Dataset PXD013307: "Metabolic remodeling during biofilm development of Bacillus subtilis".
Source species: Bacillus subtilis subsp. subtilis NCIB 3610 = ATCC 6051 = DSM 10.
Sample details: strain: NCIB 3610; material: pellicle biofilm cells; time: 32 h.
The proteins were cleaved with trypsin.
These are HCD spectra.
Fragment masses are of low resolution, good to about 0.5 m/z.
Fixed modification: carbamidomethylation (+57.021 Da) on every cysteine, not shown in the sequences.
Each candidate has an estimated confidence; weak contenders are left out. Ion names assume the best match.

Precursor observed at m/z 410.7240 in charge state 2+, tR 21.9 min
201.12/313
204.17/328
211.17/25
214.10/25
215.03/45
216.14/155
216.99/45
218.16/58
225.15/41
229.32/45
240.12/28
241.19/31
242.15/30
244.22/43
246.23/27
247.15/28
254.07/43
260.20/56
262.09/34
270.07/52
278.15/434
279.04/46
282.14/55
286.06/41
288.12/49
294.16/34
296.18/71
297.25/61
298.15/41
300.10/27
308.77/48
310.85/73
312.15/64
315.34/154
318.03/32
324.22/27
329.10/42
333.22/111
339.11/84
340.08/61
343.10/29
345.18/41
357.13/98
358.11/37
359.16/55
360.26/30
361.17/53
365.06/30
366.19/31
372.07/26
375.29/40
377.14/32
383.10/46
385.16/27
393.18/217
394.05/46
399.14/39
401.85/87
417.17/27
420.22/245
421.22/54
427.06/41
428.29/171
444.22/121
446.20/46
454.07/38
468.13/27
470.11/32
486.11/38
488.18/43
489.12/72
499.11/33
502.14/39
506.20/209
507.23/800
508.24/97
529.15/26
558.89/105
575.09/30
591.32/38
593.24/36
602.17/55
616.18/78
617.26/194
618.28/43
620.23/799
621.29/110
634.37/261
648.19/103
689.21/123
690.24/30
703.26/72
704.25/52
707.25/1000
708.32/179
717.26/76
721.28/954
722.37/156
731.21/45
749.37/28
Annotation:
b2: 201.12
y2: 204.17
b3-H2O: 296.18
y3: 333.22
p-H2O++: 401.85
y4: 420.22
y4 M+1: 421.22
b5: 488.18
y5: 507.23
y5 M+1: 508.24
b6: 617.26
b6 M+1: 618.28
y6: 620.23
y6 M+1: 621.29
y7: 707.25
y7 M+1: 708.32
Plausible peptides:
1) LSLSSEGK	99%
Formula: C34H61N9O14
Theoretical neutral mass: 819.4338 Da
Precursor mass error: -0.4 ppm
Share of listed intensity explained: 42%
Backbone bonds with an ion: 6 of 7
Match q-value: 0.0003
Protein match: Probable xanthine dehydrogenase subunit D (pucD, O32144)
Residues: 450-457
Protein's organism: Bacillus subtilis
Precursor neutral mass: 819.433 Da
Order not fixed by the main ion series: G7-K8